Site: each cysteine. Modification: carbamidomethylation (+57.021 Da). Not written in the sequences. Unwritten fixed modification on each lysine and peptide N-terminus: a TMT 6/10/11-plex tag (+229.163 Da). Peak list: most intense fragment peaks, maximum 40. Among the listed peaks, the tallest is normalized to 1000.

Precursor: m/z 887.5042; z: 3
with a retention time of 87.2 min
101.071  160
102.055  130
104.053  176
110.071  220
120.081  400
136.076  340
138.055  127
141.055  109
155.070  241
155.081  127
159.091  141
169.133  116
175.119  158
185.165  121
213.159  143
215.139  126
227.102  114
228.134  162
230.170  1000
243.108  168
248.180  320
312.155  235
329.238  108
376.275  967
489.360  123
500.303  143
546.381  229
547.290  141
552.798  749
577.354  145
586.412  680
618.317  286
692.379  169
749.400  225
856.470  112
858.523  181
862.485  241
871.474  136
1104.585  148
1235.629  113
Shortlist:
1. VTFN(deam)GLNQMIVIELGTNPLK (confidence 99%)
Mods: deamidation on N4 | Molecular formula: C115[13C]8H204N26[15N]2O34S | Calculated mass: 2659.5025 Da | Error: -4.4 ppm | Bond coverage: 11 of 19 | Order not fixed by the main ion series: T2-F3, N7-Q8, I10-L14, G15-N17
Marked peaks:
| m/z | ion |
|---|---|
| 376.28 | y1 |
| 489.36 | y2 |
| 586.41 | y3 |
| 858.52 | y6 |
| 329.24 | b1 |
| 577.35 | b3 |
| 692.38 | b4 |
| 749.40 | b5 |
| 862.49 | b6 |
| 1104.59 | b8 |
| 1235.63 | b9 |
| 101.07 | imm(Q) |
| 102.06 | imm(E) |
| 104.05 | imm(M) |
| 120.08 | imm(F) |
| 230.17 | tag ion |

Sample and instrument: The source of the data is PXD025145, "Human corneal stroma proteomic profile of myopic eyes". Biological source: Homo sapiens. Cross-sectional case-control study comparing the corneal stroma proteome of eyes with low versus high myopia, using lenticules removed during small incision lenticule extraction surgery. Nine eyes per group were pooled into three mixtures per group, labelled with TMT and analysed together in one multiplex split into fractions; key proteins were validated by PRM. Conditions of this sample: run type: fraction series; material: corneal stroma tissue (surgical lenticule); clinical group: myopia; tmt channels: low myopia (3 pools) and high myopia (3 pools); fraction: fraction 14. Proteins were subjected to digestion with trypsin. Acquired on Q Exactive with HCD.